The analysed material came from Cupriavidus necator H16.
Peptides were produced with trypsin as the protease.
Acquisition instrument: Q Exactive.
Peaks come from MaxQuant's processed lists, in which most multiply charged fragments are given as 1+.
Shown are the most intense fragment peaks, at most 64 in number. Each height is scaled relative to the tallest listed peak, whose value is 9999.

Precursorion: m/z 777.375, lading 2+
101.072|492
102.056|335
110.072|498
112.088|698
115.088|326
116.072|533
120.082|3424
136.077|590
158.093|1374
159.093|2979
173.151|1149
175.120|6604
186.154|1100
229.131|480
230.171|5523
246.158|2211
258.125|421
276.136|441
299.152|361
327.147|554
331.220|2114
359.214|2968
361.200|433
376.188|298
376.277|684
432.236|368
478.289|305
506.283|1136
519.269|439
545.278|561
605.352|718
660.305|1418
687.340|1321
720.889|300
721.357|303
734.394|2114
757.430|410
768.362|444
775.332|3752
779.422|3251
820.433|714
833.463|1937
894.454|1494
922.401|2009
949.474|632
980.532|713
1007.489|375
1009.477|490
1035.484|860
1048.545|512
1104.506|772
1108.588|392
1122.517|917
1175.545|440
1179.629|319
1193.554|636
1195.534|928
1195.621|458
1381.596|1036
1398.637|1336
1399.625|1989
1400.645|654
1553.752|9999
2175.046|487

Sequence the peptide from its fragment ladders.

The precursor sits at m/z 777.375 with charge 2+, so the neutral mass is 1552.735 Da.

y series, read from the C-terminus, starting from water plus a proton (19.018):
y1 175.120: +156.102 = R
y2 361.200: +186.080 = W
y3 432.236: +71.036 = A
y4 519.269: +87.033 = S
y6 779.422: +260.153 = a gap that fits F + L/I (order open)
y7 894.454: +115.032 = D
y8 1009.477: +115.023 = D
y10 1195.534: +186.057 = a gap that fits A + D, or E + G (order open)
Gap from the last y ion to MH+: 358.21 = E with the terminal +229.16

b ladder from the N-terminus, baseline proton = 1.007:
b1 359.214: +358.207 = E with the terminal +229.16
b? 545.278: +186.064 = a gap that fits W, or A + D, or E + G (order open)
b? 660.305: +115.027 = D
b? 775.332: +115.027 = D
b? 922.401: +147.069 = F
b? 1035.484: +113.083 = L/I
b? 1122.517: +87.033 = S
b? 1193.554: +71.037 = A
Delta (MH+ - H2O - last b): 342.18 = a gap that fits R + W (order open)

These steps get as far as (tmt)-E{186.064}DDFLSAWR, leaving the gaps open. Mass does not tell L from I, so L stands for either.

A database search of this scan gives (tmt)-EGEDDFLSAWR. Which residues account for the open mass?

GE accounts for the 186.064 gap (calc. 186.064).
Whole peptide: calculated 1552.736 Da, measured 1552.735.

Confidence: 99%
Assignments: 175.120 [y1]; 361.200 [y2]; 432.236 [y3]; 519.269 [y4]; 779.422 [y6]; 894.454 [y7]; 1009.477 [y8]; 1195.534 [y10]; 359.214 [b1]; 545.278 [b3]; 660.305 [b4]; 775.332 [b5]; 922.401 [b6]; 1035.484 [b7]; 1122.517 [b8]; 1193.554 [b9]; 158.093 [y1-NH3]; 1104.506 [b8-H2O]; 1175.545 [b9-H2O]; 331.220 [a1]; 1007.489 [a7]; 1553.752 [prec]; 258.125 [int. AW]; 376.188 [int. DFL]; 102.056 [imm. E]; 112.088 [imm. R-NH3]; 120.082 [imm. F]; 159.093 [imm. W]; 230.171 [cleaved tag]